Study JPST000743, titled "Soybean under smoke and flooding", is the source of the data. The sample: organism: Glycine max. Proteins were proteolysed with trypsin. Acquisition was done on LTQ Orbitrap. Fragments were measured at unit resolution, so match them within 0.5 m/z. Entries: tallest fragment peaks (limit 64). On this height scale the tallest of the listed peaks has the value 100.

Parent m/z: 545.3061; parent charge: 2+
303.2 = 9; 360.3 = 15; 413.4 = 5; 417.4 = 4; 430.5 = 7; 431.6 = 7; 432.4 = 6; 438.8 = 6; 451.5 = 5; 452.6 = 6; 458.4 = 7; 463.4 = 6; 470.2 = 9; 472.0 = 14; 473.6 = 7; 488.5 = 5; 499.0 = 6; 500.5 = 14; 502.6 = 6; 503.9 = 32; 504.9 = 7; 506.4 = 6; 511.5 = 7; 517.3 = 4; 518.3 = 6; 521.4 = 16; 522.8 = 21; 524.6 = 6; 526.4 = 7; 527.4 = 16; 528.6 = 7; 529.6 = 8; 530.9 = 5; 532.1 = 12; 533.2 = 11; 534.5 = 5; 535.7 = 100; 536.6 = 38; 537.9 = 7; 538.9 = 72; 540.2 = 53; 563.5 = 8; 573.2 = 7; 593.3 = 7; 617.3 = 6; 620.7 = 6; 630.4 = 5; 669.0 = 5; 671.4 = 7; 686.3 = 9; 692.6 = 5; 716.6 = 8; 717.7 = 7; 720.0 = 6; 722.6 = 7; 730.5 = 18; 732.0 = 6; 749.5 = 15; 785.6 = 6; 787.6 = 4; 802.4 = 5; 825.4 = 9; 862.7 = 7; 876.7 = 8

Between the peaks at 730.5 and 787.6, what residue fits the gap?
The distance between the peaks is 57.1, which fits the residue mass of glycine (G), 57.0.

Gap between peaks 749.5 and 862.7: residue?
Here the gap is 113.2, a match for leucine or isoleucine (L/I) with its residue mass of 113.1.

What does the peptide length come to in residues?
The peptide has 10 residues.

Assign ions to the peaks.
y2 +QR 303.2, y3 +G 360.3, y6 +EFL 749.5, y7 +L 862.7, b5 470.2, b7 +FL 730.5, b8 +G 787.6

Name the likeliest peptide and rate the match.
GGLLEFLGQR (confidence 99%)

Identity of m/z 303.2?
You are looking at y2 at m/z 303.2, which corresponds to the last 2 residues (QR), charge 1+.